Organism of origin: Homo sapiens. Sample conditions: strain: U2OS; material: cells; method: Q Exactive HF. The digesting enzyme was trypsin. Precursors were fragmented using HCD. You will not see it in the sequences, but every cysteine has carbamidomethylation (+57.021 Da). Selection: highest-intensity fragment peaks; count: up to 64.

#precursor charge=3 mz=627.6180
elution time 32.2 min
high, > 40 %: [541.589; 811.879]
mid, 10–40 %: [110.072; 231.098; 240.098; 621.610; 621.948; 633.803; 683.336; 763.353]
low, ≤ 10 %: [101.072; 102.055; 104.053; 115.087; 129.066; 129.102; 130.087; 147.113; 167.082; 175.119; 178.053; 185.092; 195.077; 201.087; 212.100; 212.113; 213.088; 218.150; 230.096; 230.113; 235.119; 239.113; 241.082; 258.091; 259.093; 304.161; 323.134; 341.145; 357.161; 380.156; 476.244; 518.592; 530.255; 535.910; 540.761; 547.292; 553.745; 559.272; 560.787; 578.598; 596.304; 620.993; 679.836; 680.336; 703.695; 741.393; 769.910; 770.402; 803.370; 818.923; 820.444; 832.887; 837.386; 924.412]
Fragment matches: {"175.119": "y1 +R", "304.161": "y2 +E", "530.255": "y4 +PE", "476.244": "y7²⁺ +QRH", "540.761": "y8²⁺ +E", "633.803": "y9²⁺ +W", "683.336": "y10²⁺ +V", "763.353": "y11²⁺ +C", "811.879": "y12²⁺ +P", "541.589": "y12³⁺", "259.093": "b2 +EE", "803.370": "y12-NH3²⁺", "241.082": "b2-H2O", "102.055": "a1", "231.098": "a2", "621.610": "precursor-H2O³⁺", "621.948": "precursor-NH3³⁺", "230.096": "PC-CO internal", "235.119": "HP internal", "258.091": "PC internal", "357.161": "PCV internal", "101.072": "imm(Q)", "110.072": "imm(H)"}
First choice: EEPCVWEQRHPEER
ID confidence: high, 99%
Modifications: only the fixed ones | Formula: C79H117N25O27S | Monoisotopic mass: 1879.8271 Da | Precursor mass error: +2.7 ppm | Cleavages seen: 9 of 13 | Source protein: Zinc finger protein 282 (ZNF282, Q9UDV7) | Position in protein: 256-269 | Protein's organism: Homo sapiens | Stretches of unproven order: Q8-H10, P11-E12